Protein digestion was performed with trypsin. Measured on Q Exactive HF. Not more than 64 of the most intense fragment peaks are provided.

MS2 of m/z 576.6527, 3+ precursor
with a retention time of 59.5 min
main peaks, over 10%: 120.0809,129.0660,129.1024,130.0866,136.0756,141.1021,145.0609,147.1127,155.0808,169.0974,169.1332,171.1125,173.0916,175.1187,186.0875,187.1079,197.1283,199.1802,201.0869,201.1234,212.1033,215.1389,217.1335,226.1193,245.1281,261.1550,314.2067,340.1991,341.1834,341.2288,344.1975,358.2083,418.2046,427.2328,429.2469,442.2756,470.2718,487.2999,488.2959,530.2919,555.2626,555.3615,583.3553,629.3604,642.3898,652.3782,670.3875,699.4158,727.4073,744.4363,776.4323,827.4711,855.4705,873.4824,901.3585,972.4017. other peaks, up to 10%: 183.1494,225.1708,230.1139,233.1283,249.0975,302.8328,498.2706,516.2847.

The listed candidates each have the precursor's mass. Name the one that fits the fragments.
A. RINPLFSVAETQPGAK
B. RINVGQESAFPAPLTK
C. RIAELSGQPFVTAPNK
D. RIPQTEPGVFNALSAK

Answer: C

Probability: 99%
Marked peaks: 358.2083 is y3; 470.2718 is b4; 217.1335 is PF-CO internal; 120.0809 is immonium F; 827.4711 is a8; 855.4705 is b8; 583.3553 is b5; 245.1281 is PF internal; 129.1024 is y1-H2O; 727.4073 is b7; 670.3875 is b6; 530.2919 is y5; 629.3604 is y6; 212.1033 is PN internal; 873.4824 is y8; 141.1021 is AP-CO internal; 201.0869 is AE internal; 776.4323 is y7; 429.2469 is y4; 147.1127 is y1; 555.3615 is a5; 261.1550 is y2; 145.0609 is SG internal; 130.0866 is y1-NH3; 155.0808 is TA-H2O internal; 173.0916 is TA internal; 341.1834 is y3-NH3; 442.2756 is a4; 226.1193 is QP internal; 169.0974 is AP internal; 344.1975 is PFV internal; 642.3898 is a6; 340.1991 is y3-H2O; 699.4158 is a7; 201.1234 is LS internal; 186.0875 is GQ internal; 652.3782 is b6-H2O; 341.2288 is b3; 516.2847 is PFVTA internal